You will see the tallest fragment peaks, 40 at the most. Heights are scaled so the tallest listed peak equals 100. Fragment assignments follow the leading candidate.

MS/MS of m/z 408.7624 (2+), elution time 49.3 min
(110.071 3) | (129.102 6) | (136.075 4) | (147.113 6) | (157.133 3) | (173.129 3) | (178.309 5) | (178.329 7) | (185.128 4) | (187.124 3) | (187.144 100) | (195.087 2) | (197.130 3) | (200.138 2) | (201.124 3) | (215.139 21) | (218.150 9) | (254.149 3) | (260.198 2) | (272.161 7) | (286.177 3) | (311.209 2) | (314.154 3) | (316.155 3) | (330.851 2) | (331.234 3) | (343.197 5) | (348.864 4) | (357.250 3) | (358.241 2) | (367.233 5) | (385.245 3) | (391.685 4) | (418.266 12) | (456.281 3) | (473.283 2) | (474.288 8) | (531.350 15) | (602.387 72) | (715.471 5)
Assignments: 147.113 [y1 +K], 218.150 [y2 +A], 331.234 [y3 +L], 418.266 [y4 +S], 531.350 [y5 +I], 602.387 [y6 +A], 715.471 [y7 +L], 358.241 [y7++], 215.139 [b2 +TL], 286.177 [b3 +A], 129.102 [y1-H2O], 200.138 [y2-H2O], 201.124 [y2-NH3], 197.130 [b2-H2O], 187.144 [a2], 157.133 [internal LA-CO], 185.128 [internal LA], 254.149 [internal AIS-H2O], 272.161 [internal AIS], 385.245 [internal LAIS]
Possible peptides:
#1 TLAISLAK | secure
Molecular formula: C37H69N9O11; Precursor mass error: -1.7 ppm; Backbone bonds with an ion: 7 of 7; Neutral mass: 815.510 Da; Residues whose order the peaks leave open: none

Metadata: The study's record names Yarrowia lipolytica and Rhodotorula toruloides. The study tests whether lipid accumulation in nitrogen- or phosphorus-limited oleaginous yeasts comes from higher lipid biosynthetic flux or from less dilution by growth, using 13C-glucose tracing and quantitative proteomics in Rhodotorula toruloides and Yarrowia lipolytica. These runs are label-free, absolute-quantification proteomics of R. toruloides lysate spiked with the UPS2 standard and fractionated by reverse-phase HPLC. The sample: strain: IFO0880; material: cells; method: label-free data-dependent acquisition, Orbitrap Fusion Lumos. The digestion used trypsin. The data were collected using HCD fragmentation.